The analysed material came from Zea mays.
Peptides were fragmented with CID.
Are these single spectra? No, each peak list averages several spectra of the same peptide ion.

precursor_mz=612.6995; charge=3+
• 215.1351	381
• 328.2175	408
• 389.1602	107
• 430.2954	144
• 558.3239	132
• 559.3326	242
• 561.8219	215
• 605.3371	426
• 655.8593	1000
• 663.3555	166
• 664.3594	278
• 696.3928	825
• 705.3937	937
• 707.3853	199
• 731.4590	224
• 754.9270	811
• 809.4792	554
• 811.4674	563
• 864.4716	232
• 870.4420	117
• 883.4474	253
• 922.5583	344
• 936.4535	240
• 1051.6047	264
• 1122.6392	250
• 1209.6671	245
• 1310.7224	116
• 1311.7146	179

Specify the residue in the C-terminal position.
Lysine [K].

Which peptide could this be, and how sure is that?
TLIVVTSAELIHEALVK (confidence 99%)

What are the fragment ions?
655.86 = y12^2 | 705.39 = y13^2 | 696.39 = y6 | 754.93 = y14^2 | 811.47 = y15^2 | 809.48 = y7 | 605.34 = y11^2 | 328.22 = b3 | 215.14 = b2 | 922.56 = y8 | 1051.60 = y9 | 1122.64 = y10 | 1209.67 = y11 | 559.33 = y5 | 561.82 = y10^2 | 1311.71 = y12 iso1 | 430.30 = y4 | 1310.72 = y12 | 389.16 = int(TSAE)

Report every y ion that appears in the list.
y4, y5, y6, y7, y8, y9, y10, y11, y12, y13, y14 and y15.

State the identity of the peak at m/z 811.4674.
The peak at m/z 811.4674 is the ion y15^2, which here means the last 15 residues (IVVTSAELIHEALVK), charge 2+.